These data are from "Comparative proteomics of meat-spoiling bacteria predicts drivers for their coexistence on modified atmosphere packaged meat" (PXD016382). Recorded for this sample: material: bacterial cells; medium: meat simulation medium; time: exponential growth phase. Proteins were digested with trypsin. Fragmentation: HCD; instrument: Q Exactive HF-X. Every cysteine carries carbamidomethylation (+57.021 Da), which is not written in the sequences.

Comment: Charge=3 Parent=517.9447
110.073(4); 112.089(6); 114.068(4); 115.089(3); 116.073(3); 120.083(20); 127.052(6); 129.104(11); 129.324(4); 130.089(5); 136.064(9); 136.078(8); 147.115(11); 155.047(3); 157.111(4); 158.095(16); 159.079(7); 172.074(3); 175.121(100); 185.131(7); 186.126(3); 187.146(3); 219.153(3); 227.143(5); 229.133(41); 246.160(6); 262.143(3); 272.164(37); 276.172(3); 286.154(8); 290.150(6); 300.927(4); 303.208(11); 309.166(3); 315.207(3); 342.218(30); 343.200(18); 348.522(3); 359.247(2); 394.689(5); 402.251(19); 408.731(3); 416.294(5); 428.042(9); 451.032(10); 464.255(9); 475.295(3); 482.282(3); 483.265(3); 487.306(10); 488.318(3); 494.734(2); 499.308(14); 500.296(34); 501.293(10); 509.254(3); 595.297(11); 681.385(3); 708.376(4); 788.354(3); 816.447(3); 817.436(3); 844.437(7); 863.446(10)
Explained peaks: y1 (175.12) | y2 (276.17) | y4 (464.26) | y5 (595.30) | y6 (708.38) | b6 (681.39) | b7 (844.44) | y1-H2O (157.11) | y1-NH3 (158.10) | a7 (816.45) | internal YIMT (509.25) | immonium R-NH3 (112.09) | immonium Y (136.08)
Match: QRIPEGYIMTSTR (confidence 90%)
Modified residues: none | Calculated mass: 1550.7875 Da | Intensity explained: 29% | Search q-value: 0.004 | Neutral mass: 1550.812 Da | Residues whose order the peaks leave open: Q1-G6, T10-S11